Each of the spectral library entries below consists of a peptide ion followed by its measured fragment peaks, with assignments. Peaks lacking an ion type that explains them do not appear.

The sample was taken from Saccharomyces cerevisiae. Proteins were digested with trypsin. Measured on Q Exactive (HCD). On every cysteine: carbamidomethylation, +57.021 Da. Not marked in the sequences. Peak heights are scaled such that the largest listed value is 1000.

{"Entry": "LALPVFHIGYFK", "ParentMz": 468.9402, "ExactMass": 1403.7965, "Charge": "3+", "ms2": [[110.072,51,"imm H"],[120.081,250,"imm F"],[129.102,244,"y1-H2O"],[130.086,77,"y1-NH3"],[147.113,163,"y1"],[157.134,527,"a2"],[169.134,414,"int. PV-CO"],[185.129,668,"b2"],[197.129,300,"int. PV"],[285.133,57,"int. FH"],[294.181,75,"y2"],[344.196,86,"int. PVF"],[369.871,213,"y9^3"],[382.707,114,"y6^2"],[456.242,91,"y7^2"],[505.778,109,"y8^2"],[514.267,170,"y4"],[554.304,1000,"y9^2"],[610.837,107,"y10^2"],[627.351,154,"y5"],[764.408,185,"y6"],[911.479,437,"y7"],[1010.541,199,"y8"],[1107.590,133,"y9"]]}
Probability: 99%